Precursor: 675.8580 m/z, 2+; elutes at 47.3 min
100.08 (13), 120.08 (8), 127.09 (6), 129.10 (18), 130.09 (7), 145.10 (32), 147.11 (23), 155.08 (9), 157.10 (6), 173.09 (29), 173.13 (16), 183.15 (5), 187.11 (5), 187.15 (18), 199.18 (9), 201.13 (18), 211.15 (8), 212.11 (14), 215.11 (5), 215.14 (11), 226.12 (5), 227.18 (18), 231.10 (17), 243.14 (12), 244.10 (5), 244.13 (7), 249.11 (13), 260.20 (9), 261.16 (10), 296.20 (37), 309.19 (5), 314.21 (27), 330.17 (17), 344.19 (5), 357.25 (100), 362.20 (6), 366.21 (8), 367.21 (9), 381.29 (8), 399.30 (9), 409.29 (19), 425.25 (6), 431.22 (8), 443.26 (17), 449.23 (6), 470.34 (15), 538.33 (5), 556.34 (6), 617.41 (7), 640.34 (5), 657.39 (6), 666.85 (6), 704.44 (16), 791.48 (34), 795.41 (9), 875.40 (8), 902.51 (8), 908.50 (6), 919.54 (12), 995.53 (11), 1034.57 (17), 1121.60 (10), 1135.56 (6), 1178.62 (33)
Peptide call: ATGSDQSSFLPLK (99%)
Modified residues: none
Chemical formula: C59H95N15O21
Calculated mass: 1349.6827 Da
Error: +13.9 ppm
Explained intensity: 50%
Bond coverage: 12 of 12
Protein match: Protein translocase subunit SecY (secY, A0AAW8RD64)
Protein's organism: Carnobacterium divergens
Peaks accounted for: 147.11 = y1, 260.20 = y2, 357.25 = y3, 470.34 = y4, 617.41 = y5, 704.44 = y6, 791.48 = y7, 919.54 = y8, 1034.57 = y9, 1121.60 = y10, 1178.62 = y11, 640.34 = y12²⁺, 173.09 = b2, 129.10 = y1-H2O, 130.09 = y1-NH3, 902.51 = y8-NH3, 155.08 = b2-H2O, 212.11 = b3-H2O, 145.10 = a2, 666.85 = parent-H2O²⁺, 183.15 = internal-LP-CO, 211.15 = internal-LP, 244.10 = internal-DQ, 120.08 = immonium F
Another precursor seems to contribute: GVSLSLNSGYNIK/2 at m/z 676.37, with 157.10 = b2, 244.13 = b3, 795.41 = y7, 908.50 = y8, 995.53 = y9

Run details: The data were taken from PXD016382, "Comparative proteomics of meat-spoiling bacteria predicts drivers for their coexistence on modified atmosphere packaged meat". Experimental condition: material: bacterial cells; medium: meat simulation medium; time: exponential growth phase. Peptides were generated by digestion with trypsin. The instrument was Q Exactive HF-X, and the fragmentation method was HCD.